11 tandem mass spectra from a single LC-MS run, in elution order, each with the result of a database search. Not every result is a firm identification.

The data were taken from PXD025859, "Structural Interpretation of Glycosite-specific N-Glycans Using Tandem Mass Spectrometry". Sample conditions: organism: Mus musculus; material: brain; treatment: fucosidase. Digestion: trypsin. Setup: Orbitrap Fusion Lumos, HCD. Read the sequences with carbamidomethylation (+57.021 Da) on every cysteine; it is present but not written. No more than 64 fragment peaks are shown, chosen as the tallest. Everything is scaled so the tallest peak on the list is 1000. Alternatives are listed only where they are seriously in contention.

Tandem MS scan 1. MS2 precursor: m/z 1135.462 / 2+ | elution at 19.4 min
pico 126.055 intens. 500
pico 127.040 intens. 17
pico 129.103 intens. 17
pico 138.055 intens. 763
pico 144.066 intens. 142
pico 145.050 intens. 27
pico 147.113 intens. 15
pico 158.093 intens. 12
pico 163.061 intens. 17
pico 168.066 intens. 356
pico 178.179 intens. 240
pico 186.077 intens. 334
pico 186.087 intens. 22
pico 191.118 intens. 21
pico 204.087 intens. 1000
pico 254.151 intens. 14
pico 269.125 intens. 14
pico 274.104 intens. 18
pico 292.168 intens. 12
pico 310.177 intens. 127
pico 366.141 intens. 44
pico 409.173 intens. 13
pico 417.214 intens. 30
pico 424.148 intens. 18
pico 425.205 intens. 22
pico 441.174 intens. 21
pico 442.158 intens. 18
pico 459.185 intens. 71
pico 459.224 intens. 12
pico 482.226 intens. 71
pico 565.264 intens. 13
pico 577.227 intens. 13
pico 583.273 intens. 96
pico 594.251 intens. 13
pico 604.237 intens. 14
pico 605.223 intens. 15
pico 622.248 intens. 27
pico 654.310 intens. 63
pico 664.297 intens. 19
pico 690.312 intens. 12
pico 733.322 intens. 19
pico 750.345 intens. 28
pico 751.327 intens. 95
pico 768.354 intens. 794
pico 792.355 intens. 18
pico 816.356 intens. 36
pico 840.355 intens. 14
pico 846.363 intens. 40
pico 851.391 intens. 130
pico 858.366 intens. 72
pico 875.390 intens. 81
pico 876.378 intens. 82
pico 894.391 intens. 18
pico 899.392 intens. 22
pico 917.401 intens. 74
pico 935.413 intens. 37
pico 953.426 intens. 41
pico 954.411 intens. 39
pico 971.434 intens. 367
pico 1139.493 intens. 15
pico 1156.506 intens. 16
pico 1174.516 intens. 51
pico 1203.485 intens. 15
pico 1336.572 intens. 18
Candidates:
* N[+1501.5553]ATGDYK | 90%
Observed mass: 2268.909 Da
Peak annotations: 147.113: y1 | 310.177: y2 | 425.205: y3 | 482.226: y4 | 583.273: y5 | 654.310: y6 | 186.087: b2 | 459.185: b5 | 622.248: b6 | 129.103: y1-H2O | 292.168: y2-H2O | 565.264: y5-H2O | 269.125: b3-H2O | 441.174: b5-H2O | 442.158: b5-NH3 | 604.237: b6-H2O | 605.223: b6-NH3 | 158.093: a2 | 594.251: a6 | 138.055: ox HexNAc fragment | 144.066: ox HexNAc fragment | 168.066: ox HexNAc-2H2O | 186.077: ox HexNAc-H2O | 204.087: ox HexNAc | 366.141: ox HexHexNAc | 768.354: Y0 | 971.434: Y1 | 1174.516: Y2 | 1336.572: Y3 | 274.104: internal-TGD

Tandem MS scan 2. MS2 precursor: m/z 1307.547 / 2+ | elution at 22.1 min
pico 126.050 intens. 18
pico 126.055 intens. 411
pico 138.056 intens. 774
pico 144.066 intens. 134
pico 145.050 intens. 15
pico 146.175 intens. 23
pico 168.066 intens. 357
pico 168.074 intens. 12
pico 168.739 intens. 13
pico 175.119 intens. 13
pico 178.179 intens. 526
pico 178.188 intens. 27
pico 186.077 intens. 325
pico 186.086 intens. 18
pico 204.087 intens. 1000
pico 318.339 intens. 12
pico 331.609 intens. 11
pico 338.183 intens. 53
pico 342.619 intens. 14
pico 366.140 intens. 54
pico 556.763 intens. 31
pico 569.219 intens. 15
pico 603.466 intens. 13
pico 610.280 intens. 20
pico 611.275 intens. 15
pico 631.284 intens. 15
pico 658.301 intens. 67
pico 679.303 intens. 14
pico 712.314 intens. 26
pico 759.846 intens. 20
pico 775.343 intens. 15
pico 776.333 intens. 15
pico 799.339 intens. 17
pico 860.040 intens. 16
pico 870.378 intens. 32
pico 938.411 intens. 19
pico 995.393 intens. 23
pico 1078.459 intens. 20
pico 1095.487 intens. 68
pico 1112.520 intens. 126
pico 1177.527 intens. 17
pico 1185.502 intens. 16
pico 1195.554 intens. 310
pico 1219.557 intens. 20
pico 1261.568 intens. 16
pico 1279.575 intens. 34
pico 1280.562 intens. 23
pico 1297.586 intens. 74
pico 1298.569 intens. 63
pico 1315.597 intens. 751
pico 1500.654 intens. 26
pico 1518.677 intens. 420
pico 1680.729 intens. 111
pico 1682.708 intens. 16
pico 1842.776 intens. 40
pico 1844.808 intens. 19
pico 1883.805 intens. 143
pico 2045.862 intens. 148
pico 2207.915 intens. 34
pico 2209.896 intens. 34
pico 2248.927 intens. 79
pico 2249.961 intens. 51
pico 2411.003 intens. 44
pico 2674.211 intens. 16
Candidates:
* KN[+1501.5553]ASNMEYR | 90%
Observed mass: 2613.079 Da
Peak annotations: 175.119: y1 | 338.183: y2 | 712.314: y5 | 799.339: y6 | 870.378: y7 | 775.343: b7 | 938.411: b8 | 138.056: ox HexNAc fragment | 144.066: ox HexNAc fragment | 168.066: ox HexNAc-2H2O | 186.077: ox HexNAc-H2O | 204.087: ox HexNAc | 366.140: ox HexHexNAc | 556.763: Y0(2+) | 658.301: Y1(2+) | 759.846: Y2(2+) | 1112.520: Y0 | 1315.597: Y1 | 1518.677: Y2 | 1680.729: Y3 | 1842.776: Y4 | 186.086: internal-NA

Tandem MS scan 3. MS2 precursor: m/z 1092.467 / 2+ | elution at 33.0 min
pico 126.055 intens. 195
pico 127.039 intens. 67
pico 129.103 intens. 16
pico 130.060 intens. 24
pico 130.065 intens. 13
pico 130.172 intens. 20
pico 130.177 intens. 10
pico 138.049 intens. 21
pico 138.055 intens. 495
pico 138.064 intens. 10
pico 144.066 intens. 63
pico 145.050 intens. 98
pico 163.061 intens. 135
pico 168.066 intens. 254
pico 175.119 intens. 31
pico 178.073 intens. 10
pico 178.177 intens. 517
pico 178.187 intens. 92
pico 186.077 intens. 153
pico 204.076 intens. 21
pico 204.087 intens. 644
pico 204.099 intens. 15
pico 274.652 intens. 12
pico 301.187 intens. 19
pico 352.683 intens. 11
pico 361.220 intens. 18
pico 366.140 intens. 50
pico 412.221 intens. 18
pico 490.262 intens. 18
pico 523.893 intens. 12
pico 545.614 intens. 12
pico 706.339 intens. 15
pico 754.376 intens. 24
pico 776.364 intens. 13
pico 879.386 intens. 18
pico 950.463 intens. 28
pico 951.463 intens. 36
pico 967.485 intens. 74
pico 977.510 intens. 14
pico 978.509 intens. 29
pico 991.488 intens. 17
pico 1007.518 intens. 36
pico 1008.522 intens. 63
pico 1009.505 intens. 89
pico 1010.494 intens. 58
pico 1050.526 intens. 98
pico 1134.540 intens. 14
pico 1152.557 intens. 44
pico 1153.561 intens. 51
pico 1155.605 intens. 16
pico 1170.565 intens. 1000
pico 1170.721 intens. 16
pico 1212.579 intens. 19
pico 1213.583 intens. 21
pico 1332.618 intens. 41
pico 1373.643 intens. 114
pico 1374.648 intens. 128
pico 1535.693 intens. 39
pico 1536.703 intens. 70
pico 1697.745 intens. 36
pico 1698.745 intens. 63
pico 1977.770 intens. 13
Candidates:
* VNYTEVSR, glycosylated (about 1216 Da of glycan, composition uncertain) | 90%
Observed mass: 2182.919 Da
Peak annotations: 175.119: y1 | 361.220: y3 | 490.262: y4 | 754.376: y6 | 706.339: b6 | 138.055: ox HexNAc fragment | 144.066: ox HexNAc fragment | 168.066: ox HexNAc-2H2O | 186.077: ox HexNAc-H2O | 204.087: ox HexNAc | 366.140: ox HexHexNAc | 967.485: Y0 | 1170.565: Y1 | 1373.643: Y2 | 1535.693: Y3 | 1697.745: Y4 | 1374.648: Y2 M+1 | 1536.703: Y3 M+1 | 1698.745: Y4 M+1

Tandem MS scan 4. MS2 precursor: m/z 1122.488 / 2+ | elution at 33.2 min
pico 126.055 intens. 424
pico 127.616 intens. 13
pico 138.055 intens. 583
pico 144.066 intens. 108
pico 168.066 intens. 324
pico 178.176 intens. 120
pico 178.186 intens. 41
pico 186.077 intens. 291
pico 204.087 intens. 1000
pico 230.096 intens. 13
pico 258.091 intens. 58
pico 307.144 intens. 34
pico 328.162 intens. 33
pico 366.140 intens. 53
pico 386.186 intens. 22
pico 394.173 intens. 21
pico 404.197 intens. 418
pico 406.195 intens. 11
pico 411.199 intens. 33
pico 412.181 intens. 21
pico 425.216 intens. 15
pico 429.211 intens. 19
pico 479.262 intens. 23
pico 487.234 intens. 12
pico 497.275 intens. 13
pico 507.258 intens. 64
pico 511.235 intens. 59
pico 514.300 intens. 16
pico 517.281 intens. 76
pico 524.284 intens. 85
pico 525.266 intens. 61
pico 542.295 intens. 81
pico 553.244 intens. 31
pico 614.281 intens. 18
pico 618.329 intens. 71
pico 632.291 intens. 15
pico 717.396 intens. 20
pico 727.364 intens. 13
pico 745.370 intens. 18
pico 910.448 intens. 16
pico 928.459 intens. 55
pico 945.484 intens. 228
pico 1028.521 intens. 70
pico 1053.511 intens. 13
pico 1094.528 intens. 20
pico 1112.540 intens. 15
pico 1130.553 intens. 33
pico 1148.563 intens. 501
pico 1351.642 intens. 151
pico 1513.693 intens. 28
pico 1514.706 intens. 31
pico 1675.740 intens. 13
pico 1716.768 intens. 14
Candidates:
* GGN[+1298.4760]VTLPCK | 90%
Observed mass: 2242.961 Da
Peak annotations: 307.144: y2 | 404.197: y3 | 517.281: y4 | 618.329: y5 | 717.396: y6 | 328.162: b4 | 429.211: b5 | 542.295: b6 | 386.186: y3-H2O | 411.199: b5-H2O | 412.181: b5-NH3 | 524.284: b6-H2O | 525.266: b6-NH3 | 514.300: a6 | 138.055: ox HexNAc fragment | 144.066: ox HexNAc fragment | 168.066: ox HexNAc-2H2O | 186.077: ox HexNAc-H2O | 204.087: ox HexNAc | 366.140: ox HexHexNAc | 945.484: Y0 | 1148.563: Y1 | 1351.642: Y2 | 1513.693: Y3 | 1675.740: Y4 | 230.096: internal-PC-CO | 258.091: internal-PC | 1514.706: Y3 M+1

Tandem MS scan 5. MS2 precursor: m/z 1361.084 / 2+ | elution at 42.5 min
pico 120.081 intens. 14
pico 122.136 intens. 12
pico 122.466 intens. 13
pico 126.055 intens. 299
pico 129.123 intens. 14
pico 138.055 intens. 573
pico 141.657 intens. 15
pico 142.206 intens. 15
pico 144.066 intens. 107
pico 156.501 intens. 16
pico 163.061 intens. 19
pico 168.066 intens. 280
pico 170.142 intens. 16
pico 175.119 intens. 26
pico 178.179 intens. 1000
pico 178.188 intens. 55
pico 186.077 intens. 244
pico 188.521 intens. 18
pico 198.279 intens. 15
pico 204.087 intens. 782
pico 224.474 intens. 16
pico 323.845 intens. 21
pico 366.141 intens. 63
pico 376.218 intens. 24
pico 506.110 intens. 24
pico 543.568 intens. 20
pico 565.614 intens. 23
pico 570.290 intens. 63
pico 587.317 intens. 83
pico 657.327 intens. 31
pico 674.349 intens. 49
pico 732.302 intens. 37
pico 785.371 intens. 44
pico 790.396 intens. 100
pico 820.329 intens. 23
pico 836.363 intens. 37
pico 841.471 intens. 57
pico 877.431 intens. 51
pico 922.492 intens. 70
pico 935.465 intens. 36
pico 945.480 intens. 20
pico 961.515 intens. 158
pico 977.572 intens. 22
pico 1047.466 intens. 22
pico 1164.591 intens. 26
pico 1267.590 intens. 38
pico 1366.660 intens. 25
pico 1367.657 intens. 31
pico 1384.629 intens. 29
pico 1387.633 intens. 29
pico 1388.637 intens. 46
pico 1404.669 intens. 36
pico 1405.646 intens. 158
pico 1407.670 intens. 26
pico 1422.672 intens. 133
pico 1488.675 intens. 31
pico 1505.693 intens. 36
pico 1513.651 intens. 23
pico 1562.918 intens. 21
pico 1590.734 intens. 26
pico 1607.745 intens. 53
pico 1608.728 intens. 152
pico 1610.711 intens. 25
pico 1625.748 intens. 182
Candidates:
* QMVENFSPNQTK and an N-glycan of composition HexNAc4Hex3 (+1298.476 Da), position not fixed by the fragments | 90%
Observed mass: 2720.153 Da
Peak annotations: 376.218: y3 | 587.317: y5 | 674.349: y6 | 935.465: y8 | 836.363: b7 | 1047.466: b9 | 570.290: y5-NH3 | 657.327: y6-NH3 | 732.302: b6-NH3 | 138.055: ox HexNAc fragment | 144.066: ox HexNAc fragment | 168.066: ox HexNAc-2H2O | 186.077: ox HexNAc-H2O | 204.087: ox HexNAc | 366.141: ox HexHexNAc | 1422.672: Y0 | 1625.748: Y1 | 120.081: F immonium

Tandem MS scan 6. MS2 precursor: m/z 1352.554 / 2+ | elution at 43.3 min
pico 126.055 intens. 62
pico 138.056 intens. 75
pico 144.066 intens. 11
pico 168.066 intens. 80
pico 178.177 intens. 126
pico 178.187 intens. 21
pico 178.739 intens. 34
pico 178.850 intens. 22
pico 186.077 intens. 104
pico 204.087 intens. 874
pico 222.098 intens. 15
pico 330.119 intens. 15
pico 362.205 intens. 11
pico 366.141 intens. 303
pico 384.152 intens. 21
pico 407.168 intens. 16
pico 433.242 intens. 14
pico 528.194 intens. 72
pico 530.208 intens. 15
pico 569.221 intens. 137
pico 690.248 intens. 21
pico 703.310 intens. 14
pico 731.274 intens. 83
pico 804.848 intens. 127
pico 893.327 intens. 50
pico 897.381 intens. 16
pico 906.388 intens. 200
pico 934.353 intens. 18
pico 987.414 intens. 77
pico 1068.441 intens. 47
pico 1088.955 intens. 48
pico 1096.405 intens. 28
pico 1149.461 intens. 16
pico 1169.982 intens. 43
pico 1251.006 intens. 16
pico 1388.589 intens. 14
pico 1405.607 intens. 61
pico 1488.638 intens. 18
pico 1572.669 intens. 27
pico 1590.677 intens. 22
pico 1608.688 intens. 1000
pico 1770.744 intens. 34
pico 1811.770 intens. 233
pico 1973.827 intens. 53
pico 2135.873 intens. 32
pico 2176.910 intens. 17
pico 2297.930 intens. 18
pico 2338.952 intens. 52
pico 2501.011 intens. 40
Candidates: no confident match
Observed mass: 2703.093 Da

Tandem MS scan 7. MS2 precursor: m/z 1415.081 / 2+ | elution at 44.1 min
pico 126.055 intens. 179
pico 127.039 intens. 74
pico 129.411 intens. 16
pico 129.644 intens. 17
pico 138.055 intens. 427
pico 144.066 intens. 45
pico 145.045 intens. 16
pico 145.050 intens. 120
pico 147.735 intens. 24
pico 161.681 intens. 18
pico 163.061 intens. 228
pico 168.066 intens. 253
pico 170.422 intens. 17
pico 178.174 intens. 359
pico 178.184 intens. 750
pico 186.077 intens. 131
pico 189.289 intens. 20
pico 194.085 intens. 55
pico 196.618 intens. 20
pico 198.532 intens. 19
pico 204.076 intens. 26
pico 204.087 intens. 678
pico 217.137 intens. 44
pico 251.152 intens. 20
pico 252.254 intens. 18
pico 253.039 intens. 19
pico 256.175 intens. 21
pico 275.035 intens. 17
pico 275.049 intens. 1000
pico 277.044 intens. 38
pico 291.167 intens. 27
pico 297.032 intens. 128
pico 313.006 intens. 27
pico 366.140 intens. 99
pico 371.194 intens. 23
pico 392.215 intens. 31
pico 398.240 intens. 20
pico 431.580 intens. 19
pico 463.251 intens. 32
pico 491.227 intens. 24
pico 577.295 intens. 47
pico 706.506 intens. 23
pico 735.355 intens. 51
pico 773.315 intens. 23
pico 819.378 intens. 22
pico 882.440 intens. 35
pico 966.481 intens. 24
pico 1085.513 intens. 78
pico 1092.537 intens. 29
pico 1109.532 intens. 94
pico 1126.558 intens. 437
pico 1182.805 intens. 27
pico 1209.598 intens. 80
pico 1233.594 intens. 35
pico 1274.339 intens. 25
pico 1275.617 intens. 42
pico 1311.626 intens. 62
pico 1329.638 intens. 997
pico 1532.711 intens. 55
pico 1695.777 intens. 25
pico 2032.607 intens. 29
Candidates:
* MLSAFN[+1702.5813]ATSGK | 90%
Observed mass: 2828.147 Da
Peak annotations: 291.167: y3 | 392.215: y4 | 463.251: y5 | 577.295: y6 | 882.440: y9 | 735.355: b7 | 819.378: b8-NH3 | 217.137: a2 | 138.055: ox HexNAc fragment | 144.066: ox HexNAc fragment | 168.066: ox HexNAc-2H2O | 186.077: ox HexNAc-H2O | 204.087: ox HexNAc | 366.140: ox HexHexNAc | 1126.558: Y0 | 1329.638: Y1 | 1532.711: Y2

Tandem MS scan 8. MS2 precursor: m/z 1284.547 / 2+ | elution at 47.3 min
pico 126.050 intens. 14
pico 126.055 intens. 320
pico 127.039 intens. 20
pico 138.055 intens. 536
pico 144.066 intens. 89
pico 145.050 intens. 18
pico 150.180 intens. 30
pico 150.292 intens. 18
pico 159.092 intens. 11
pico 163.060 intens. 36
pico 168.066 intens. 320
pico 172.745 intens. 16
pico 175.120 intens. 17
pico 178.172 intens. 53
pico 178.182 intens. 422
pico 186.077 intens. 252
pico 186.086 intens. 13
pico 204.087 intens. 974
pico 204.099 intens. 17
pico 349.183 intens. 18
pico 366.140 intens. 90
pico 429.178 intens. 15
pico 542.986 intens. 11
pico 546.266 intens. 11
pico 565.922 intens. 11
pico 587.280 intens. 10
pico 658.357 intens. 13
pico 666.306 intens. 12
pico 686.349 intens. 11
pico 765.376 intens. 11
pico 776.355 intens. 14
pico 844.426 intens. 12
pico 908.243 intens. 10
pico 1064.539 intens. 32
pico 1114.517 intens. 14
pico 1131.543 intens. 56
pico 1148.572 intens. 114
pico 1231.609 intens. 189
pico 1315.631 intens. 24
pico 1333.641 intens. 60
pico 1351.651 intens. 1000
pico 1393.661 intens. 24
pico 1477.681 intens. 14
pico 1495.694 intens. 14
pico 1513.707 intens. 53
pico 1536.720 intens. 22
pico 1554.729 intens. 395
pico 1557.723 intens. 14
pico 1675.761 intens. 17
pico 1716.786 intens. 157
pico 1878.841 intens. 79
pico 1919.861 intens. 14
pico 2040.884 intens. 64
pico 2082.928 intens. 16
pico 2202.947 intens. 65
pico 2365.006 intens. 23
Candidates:
* GTEWLVN[+1419.5022]SSR | 90%
Observed mass: 2567.079 Da
Peak annotations: 175.120: y1 | 349.183: y3 | 587.280: b5 | 686.349: b6 | 658.357: y6-NH3 | 844.426: y7-NH3 | 138.055: ox HexNAc fragment | 144.066: ox HexNAc fragment | 168.066: ox HexNAc-2H2O | 186.077: ox HexNAc-H2O | 204.087: ox HexNAc | 366.140: ox HexHexNAc | 1148.572: Y0 | 1351.651: Y1 | 1554.729: Y2 | 1716.786: Y3 | 1878.841: Y4 | 2040.884: Y5 | 159.092: W immonium

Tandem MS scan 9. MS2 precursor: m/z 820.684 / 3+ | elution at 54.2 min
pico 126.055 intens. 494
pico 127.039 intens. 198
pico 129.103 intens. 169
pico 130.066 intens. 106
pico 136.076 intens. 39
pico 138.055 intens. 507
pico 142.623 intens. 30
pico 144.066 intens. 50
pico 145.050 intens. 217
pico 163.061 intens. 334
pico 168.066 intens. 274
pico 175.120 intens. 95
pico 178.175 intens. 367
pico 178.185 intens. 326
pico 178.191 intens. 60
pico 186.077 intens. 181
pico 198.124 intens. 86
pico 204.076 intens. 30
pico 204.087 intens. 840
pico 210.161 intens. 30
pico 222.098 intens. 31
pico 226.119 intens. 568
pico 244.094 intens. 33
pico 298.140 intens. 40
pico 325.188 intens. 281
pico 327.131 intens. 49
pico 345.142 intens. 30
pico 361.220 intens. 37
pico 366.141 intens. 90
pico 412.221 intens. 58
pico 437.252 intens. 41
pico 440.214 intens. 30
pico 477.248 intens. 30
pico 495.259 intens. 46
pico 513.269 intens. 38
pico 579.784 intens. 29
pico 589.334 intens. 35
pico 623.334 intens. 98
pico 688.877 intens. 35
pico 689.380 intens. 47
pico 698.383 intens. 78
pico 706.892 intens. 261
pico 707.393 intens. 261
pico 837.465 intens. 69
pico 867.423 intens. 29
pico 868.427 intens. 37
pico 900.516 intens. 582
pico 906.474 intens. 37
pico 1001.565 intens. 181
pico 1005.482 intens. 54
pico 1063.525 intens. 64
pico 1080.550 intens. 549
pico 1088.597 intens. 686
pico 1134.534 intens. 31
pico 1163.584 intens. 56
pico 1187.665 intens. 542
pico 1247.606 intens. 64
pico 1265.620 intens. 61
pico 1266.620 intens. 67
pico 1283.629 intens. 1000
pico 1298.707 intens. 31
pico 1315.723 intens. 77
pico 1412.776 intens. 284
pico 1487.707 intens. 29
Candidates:
* N[+1378.4757]ETIWYVR isolated at M+1 | 90%
Observed mass: 2459.030 Da (M+1 peak)
Peak annotations: 175.120: y1 | 437.252: y3 | 623.334: y4 | 837.465: y6 | 244.094: b2 | 345.142: b3 | 327.131: b3-H2O | 440.214: b4-H2O | 138.055: ox HexNAc fragment | 144.066: ox HexNAc fragment | 168.066: ox HexNAc-2H2O | 186.077: ox HexNAc-H2O | 204.087: ox HexNAc | 366.141: ox HexHexNAc | 1080.550: Y0 | 1283.629: Y1 | 136.076: Y immonium

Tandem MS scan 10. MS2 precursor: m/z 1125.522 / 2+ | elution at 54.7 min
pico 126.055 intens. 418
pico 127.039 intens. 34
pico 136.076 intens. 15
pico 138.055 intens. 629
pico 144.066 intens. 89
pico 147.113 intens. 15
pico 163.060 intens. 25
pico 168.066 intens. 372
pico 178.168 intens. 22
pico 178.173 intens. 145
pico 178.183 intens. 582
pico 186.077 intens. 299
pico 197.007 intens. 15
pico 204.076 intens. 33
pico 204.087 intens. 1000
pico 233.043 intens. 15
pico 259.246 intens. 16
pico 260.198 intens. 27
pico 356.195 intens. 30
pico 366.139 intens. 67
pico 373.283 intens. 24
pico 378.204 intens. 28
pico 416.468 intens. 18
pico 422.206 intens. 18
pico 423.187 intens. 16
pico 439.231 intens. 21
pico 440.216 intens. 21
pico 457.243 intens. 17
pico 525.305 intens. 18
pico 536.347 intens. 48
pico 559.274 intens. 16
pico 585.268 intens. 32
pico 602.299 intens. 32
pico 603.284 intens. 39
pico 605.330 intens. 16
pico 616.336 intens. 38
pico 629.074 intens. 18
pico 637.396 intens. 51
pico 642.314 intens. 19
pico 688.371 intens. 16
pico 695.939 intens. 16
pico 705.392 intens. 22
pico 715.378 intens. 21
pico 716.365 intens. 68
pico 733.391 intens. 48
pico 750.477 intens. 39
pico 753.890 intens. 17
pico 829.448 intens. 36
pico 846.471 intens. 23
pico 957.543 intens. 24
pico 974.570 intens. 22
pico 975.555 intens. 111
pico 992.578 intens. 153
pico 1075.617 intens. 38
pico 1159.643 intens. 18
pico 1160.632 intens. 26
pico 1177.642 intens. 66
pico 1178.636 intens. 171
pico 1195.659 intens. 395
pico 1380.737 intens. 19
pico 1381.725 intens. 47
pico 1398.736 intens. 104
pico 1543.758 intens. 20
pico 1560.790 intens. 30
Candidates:
* QN[+1257.4494]ITYLLK | 90%
Observed mass: 2249.029 Da
Peak annotations: 147.113: y1 | 260.198: y2 | 373.283: y3 | 536.347: y4 | 637.396: y5 | 750.477: y6 | 356.195: b3 | 457.243: b4 | 733.391: b6 | 846.471: b7 | 439.231: b4-H2O | 440.216: b4-NH3 | 602.299: b5-H2O | 603.284: b5-NH3 | 715.378: b6-H2O | 716.365: b6-NH3 | 829.448: b7-NH3 | 705.392: a6 | 138.055: ox HexNAc fragment | 144.066: ox HexNAc fragment | 168.066: ox HexNAc-2H2O | 186.077: ox HexNAc-H2O | 204.087: ox HexNAc | 366.139: ox HexHexNAc | 992.578: Y0 | 1195.659: Y1 | 1398.736: Y2 | 1560.790: Y3 | 378.204: internal-ITY | 136.076: Y immonium

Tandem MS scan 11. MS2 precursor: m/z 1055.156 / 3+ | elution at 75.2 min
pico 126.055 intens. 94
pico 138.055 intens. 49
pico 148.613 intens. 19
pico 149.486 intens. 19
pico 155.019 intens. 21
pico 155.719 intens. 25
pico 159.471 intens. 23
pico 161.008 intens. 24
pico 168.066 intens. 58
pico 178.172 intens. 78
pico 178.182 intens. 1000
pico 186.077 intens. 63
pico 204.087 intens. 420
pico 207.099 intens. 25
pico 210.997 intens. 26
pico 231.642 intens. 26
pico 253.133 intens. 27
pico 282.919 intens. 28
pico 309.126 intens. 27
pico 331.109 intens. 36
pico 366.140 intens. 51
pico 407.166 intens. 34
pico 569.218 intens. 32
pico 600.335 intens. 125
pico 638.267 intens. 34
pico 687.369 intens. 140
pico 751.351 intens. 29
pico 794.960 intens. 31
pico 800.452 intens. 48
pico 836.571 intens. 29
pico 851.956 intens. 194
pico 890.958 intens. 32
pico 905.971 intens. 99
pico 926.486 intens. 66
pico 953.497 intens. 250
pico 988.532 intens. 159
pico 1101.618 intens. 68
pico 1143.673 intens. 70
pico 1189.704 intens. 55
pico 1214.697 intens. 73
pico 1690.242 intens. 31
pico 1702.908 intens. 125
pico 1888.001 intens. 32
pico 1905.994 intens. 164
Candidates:
* N[+1460.5288]CTLLLSTLSPELGGK | 90%
Observed mass: 3162.446 Da
Peak annotations: 600.335: y6 | 687.369: y7 | 800.452: y8 | 988.532: y10 | 1101.618: y11 | 1214.697: y12 | 138.055: ox HexNAc fragment | 168.066: ox HexNAc-2H2O | 186.077: ox HexNAc-H2O | 204.087: ox HexNAc | 366.140: ox HexHexNAc | 851.956: Y0(2+) | 953.497: Y1(2+) | 1702.908: Y0 | 1905.994: Y1